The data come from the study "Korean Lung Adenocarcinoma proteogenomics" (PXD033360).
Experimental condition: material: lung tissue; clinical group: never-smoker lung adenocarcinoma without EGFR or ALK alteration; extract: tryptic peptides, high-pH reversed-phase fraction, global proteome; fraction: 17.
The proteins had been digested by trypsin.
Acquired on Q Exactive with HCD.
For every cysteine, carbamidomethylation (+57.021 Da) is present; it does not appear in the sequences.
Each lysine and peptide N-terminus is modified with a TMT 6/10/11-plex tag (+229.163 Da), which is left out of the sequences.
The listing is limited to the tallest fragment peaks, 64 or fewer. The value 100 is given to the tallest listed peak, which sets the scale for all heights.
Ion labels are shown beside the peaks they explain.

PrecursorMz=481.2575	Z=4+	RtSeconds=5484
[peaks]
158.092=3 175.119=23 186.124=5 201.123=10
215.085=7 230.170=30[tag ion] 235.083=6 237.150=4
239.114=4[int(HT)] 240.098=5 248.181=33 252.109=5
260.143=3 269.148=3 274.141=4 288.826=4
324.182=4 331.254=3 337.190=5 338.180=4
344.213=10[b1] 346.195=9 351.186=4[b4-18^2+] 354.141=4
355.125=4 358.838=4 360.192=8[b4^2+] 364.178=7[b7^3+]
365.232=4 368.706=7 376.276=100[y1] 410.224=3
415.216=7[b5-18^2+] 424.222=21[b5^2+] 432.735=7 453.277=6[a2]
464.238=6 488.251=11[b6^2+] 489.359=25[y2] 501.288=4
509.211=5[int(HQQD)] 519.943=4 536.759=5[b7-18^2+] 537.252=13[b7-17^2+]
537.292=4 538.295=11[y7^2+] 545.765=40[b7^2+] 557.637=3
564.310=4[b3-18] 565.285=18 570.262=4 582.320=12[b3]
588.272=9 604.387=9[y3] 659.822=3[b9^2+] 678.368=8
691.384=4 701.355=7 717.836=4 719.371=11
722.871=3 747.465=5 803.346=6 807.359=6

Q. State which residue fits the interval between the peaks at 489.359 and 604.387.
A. Observed difference: 115.028. Matching residue: aspartate (D). Residue mass: 115.027.

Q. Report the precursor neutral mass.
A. M = (m/z − 1.00728) × 4 = 1921.001 Da.

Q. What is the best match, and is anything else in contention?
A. NHTHQQDIDDLK - 99%

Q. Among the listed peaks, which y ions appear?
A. y1, y2, y3 and y7.